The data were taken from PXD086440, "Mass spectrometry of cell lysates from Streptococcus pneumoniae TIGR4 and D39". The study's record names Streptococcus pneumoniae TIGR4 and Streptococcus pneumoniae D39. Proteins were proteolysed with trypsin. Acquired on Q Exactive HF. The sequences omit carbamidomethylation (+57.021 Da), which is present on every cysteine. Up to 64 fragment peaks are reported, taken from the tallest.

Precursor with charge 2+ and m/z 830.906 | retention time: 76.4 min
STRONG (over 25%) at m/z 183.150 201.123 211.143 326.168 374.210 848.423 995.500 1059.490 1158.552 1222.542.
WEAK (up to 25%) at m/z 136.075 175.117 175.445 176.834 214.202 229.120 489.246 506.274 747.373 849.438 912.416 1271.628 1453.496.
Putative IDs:
1) DLPIYFTAM[Oxidation]SPSFR (very high, 99%)
Formula: C77H113N17O22S | Monoisotopic mass: 1659.7967 Da | Matched intensity: 55% | Bond coverage: 7 of 13 | Protein match: Serine--tRNA ligase (serS, Q04M63)
Peak identities: 136.075 imm. Y, 175.117 y1, 201.123 a2, 229.120 b2, 326.168 b3, 489.246 y4-17, 506.274 y4, 747.373 y7-64, 848.423 y8-64, 912.416 y8, 1059.490 y9, 1158.552 y10-64, 1222.542 y10, 1271.628 y11-64